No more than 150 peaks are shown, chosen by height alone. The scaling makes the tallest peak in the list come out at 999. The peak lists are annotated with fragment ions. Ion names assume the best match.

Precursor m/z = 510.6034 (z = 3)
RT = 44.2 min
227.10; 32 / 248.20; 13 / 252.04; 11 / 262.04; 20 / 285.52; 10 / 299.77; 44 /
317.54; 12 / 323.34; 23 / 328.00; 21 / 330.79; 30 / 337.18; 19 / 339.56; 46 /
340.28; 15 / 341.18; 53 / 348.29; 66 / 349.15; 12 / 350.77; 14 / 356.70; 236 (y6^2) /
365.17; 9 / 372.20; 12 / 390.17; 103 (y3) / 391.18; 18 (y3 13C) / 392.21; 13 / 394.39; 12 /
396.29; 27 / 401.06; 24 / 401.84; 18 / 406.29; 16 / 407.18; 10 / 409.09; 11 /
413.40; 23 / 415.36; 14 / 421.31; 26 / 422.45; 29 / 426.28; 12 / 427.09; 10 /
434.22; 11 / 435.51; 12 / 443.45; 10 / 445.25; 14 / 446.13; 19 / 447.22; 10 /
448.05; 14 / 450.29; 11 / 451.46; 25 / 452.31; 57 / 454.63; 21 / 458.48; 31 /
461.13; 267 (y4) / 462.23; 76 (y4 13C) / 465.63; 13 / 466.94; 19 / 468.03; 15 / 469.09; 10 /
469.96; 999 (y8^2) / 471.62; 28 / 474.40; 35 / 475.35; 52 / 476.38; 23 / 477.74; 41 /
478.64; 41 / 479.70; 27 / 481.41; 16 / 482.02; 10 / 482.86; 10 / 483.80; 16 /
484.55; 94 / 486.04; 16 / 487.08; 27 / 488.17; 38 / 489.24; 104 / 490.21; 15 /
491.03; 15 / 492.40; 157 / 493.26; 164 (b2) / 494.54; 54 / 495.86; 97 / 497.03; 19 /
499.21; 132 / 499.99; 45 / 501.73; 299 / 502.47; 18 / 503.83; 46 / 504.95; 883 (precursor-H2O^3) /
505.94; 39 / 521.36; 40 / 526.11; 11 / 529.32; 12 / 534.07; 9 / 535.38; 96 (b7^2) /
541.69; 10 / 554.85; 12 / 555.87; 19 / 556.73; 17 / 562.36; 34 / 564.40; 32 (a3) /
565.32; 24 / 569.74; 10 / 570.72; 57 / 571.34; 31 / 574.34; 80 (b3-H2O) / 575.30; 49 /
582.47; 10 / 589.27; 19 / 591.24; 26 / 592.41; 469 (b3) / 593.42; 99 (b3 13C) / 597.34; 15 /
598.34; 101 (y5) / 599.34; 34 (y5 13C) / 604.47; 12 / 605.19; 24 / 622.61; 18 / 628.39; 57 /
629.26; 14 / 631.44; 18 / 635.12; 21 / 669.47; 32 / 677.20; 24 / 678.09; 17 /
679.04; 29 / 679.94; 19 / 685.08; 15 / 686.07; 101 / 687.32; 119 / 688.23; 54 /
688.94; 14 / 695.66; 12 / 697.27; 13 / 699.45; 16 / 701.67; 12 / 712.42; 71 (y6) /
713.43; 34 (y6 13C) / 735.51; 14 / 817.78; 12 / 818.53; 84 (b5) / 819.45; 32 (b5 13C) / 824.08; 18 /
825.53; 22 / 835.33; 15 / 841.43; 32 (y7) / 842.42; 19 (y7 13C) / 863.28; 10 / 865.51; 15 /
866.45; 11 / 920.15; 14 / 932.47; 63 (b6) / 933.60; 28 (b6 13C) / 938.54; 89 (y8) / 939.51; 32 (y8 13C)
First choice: [TMTpro]-TSVPENHAQSR
Estimated probability: 99%
Precursor error: -2.3 ppm
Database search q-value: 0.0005
From protein: Serine/arginine repetitive matrix protein 2 (SRRM2, Q9UQ35)
Residues: 2170-2180
Precursor neutral mass: 1528.788 Da

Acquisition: Sample source (organism): Homo sapiens. Recorded for this sample: strain: HEK293A; material: cells; extract: streptavidin pulldown of biotinylated proteins; multiplexed conditions: Galphaq(Q209L)-TurboID, Galphaq(wild type)-TurboID, TurboID-CaaX control. The proteins underwent trypsin digestion. MS instrument: Orbitrap Fusion | fragmentation: CID. Fragment tolerance: 0.5 m/z.